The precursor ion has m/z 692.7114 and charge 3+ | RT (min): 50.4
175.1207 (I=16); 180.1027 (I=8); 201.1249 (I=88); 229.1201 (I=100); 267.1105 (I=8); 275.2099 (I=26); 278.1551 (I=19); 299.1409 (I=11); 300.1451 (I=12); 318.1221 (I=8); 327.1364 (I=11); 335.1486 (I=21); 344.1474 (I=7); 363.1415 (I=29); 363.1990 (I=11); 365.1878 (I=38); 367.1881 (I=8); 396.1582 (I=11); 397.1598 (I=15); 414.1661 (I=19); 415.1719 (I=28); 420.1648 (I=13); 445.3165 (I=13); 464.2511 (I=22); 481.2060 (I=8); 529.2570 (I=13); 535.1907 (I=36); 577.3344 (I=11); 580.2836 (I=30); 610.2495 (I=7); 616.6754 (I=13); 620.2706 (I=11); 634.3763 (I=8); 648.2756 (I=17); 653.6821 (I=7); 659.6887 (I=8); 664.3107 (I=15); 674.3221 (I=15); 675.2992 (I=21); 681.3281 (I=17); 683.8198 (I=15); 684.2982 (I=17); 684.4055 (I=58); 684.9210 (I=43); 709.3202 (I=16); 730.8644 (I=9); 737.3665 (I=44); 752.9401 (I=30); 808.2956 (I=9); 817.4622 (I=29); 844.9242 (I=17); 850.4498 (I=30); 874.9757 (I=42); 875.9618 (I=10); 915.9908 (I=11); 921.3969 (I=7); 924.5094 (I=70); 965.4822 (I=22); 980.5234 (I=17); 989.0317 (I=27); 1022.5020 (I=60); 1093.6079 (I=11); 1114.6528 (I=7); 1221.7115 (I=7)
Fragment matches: 201.12: a2 | 229.12: b2 | 275.21: y2 | 344.15: internal EVD | 445.32: y4 | 481.21: internal VDEH | 616.68: y16^3 | 659.69: y17^3 | 681.33: a6 | 684.41: y12^2 | 709.32: b6 | 752.94: y13^2 | 817.46: y14^2 | 844.92: b15^2 | 874.98: y15^2 | 915.99: y16-NH3^2 | 924.51: y16^2 | 980.52: y17-NH3^2 | 989.03: y17^2 | 1114.65: y10
Assignment: VEVDEHPRPQTTLEGLKK (confidence 0.99)
PTMs: none; Elemental formula: C90H150N26O30; Explained intensity: 44%; Backbone bonds with an ion: 10 of 17; From protein: Putative acetyl transferase (Bmat1, C6L8Q2); Organism: Bombyx mori; Neutral mass: 2075.112 Da; Residues the ladder does not order: P7-R8, P9-E14

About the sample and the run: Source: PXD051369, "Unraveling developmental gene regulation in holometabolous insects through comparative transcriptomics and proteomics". Species of origin: Bombyx mori. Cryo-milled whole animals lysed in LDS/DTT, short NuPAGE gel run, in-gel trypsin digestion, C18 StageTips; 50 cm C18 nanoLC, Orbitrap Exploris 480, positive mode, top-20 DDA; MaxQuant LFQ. The peptides come from proteins digested with trypsin. Instrument: Orbitrap Exploris 480 (fragmentation by HCD).